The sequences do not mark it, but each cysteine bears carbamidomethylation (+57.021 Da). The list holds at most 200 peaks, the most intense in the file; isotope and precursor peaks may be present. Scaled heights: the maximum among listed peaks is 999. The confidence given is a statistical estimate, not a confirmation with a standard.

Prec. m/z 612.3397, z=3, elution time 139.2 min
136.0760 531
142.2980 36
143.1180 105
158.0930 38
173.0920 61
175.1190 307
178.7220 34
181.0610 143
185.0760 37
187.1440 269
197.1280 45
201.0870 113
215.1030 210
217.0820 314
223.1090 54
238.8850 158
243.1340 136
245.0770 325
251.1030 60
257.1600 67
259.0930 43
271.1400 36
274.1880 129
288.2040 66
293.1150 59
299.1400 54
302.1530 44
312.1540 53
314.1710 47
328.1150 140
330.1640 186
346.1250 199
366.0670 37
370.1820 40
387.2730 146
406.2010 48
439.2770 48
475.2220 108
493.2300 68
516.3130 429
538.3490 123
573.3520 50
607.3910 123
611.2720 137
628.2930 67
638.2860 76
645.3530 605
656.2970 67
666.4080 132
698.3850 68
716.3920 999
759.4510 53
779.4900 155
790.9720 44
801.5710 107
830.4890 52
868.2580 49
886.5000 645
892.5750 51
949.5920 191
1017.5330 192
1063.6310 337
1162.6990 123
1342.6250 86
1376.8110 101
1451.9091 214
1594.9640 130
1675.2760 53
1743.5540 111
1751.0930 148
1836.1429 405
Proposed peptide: DETLDVVNGLLQHILR
Match probability: 99%
Mods: none
Molecular formula: C80H135N23O26
Error: +1.3 ppm
Share of listed intensity explained: 28%
Cleavages seen: 12 of 15
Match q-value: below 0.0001
Taxon: Rattus norvegicus
Ion assignments: 1063.6310 -> y9, 245.0770 -> b2, 217.0820 -> a2, 175.1190 -> y1, 346.1250 -> b3, 949.5920 -> y8, 330.1640 -> internal TLD, 779.4900 -> y6, 328.1150 -> b3-18, 666.4080 -> y5, 538.3490 -> y4, 1162.6990 -> y10, 1376.8110 -> y12, 288.2040 -> y2, 312.1540 -> internal TLD-18, 892.5750 -> y7, 573.3520 -> y10-17^2+, 314.1710 -> internal DVV, 158.0930 -> y1-17, 271.1400 -> internal VNG
Likely also present: YSLEYYMGLAEELVR/3 at m/z 612.64, with 251.1030 -> b2, 274.1880 -> y2, 387.2730 -> y3, 493.2300 -> b4, 516.3130 -> y4, 645.3530 -> y5, 656.2970 -> b5, 716.3920 -> y6, 886.5000 -> y8

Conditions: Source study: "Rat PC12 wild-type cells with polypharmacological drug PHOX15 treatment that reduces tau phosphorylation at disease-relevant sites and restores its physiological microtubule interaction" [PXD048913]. Taxon: Rattus norvegicus. The proteins were cleaved with trypsin. These spectra were measured on Q Exactive.